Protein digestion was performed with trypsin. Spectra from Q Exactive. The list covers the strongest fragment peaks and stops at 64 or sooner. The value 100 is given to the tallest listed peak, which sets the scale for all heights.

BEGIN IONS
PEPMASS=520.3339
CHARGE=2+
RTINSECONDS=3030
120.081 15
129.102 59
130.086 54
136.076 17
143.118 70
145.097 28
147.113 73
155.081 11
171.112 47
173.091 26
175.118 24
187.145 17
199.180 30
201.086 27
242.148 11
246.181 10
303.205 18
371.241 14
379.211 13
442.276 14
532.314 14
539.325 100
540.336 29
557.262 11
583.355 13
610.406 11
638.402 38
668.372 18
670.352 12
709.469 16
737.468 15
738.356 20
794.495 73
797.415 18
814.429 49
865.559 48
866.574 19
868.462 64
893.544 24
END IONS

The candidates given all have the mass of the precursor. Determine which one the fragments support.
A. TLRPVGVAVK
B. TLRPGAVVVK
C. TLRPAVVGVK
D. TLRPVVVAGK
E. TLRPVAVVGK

C

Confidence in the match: firm, 99%
Peak assignments: {"y1-H2O": 129.102, "y1-NH3": 130.086, "y1": 147.113, "a2": 187.145, "y2": 246.181, "y3": 303.205, "b3": 371.241, "b5": 539.325, "a6": 610.406, "b6": 638.402, "a7": 709.469, "b7": 737.468, "b8": 794.495, "a9": 865.559, "b9": 893.544}